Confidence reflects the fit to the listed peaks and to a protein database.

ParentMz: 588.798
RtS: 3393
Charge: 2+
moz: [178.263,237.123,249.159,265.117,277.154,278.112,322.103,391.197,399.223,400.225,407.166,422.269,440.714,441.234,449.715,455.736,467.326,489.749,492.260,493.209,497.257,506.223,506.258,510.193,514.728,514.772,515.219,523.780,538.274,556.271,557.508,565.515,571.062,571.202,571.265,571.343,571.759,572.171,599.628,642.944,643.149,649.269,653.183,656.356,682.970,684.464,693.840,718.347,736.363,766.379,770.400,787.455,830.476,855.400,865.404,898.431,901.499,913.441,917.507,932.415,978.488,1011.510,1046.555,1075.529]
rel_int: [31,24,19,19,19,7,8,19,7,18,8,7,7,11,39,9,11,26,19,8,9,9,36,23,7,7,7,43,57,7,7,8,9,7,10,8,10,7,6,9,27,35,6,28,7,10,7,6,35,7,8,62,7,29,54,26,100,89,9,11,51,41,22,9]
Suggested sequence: TPIEERGDLF (almost certain)
Chemical formula: C52H81N13O18
Share of listed intensity explained: 32%
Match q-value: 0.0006
Protein: Zinc finger protein 1 homolog (ZFP1, Q6P2D0)
Protein's organism: Homo sapiens
Neutral mass: 1175.581 Da
Order not shown by the fragments: E5-D8
Fragment annotation:
440.714,b8-H2O 2+
441.234,b4
449.715,b8 2+
489.749,y8 2+
497.257,b9-H2O 2+
506.258,b9 2+
538.274,y9 2+
718.347,y6-H2O
736.363,y6
766.379,b7-NH3
865.404,y7
898.431,b8
978.488,y8
1011.510,b9

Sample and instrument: Species of origin: Homo sapiens. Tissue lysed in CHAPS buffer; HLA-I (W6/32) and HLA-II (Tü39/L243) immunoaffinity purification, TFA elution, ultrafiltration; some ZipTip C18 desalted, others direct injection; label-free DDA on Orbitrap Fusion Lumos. Recorded for this sample: material: brain tumor tissue; clinical group: medulloblastoma; extract: HLA class I immunoprecipitation (W6/32). Protease: none. Run on Orbitrap Fusion Lumos, fragmented with CID.